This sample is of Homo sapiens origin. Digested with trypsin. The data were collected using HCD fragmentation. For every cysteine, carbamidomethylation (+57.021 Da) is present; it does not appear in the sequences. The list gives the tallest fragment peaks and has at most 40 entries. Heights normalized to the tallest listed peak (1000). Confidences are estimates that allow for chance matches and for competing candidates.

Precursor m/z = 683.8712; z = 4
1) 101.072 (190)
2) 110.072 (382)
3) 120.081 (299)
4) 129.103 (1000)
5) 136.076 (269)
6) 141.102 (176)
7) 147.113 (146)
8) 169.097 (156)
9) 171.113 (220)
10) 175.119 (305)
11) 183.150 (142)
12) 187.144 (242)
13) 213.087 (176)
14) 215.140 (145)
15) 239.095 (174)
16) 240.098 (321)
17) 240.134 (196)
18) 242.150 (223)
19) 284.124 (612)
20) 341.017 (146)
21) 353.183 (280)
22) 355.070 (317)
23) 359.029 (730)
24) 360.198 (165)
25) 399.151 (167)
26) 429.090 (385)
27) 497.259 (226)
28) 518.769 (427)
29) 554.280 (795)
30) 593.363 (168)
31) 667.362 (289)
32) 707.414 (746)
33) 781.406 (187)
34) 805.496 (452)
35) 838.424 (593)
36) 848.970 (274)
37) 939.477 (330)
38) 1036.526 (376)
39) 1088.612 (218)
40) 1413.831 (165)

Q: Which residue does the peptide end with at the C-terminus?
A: Residue: arginine (R).

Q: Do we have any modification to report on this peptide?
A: Yes, as follows: cyclisation to pyroglutamate on the N-terminus.

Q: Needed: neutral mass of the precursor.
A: The neutral mass is 2731.456 Da, from (m/z − 1.00728) × 4.

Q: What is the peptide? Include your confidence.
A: (-17.03)-QQLQKPRPIILDPADPTGNLGHNAR, probability 0.99

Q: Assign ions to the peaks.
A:
- y1, 175.119
- y3, 360.198
- y4, 497.259
- y5, 554.280
- y6, 667.362
- y7, 781.406
- y8, 838.424
- y9, 939.477
- y10, 1036.526
- y10^2, 518.769
- b2, 240.098
- b3, 353.183
- b10^2, 593.363
- b12, 1413.831
- b12^2, 707.414
- b15^2, 848.970
- internal PA-CO, 141.102
- internal PA, 169.097
- internal LG, 171.113
- internal DP, 213.087
- internal QL, 242.150
- internal DPA, 284.124
- internal DPAD, 399.151
- Imm-Q, 101.072
- Imm-H, 110.072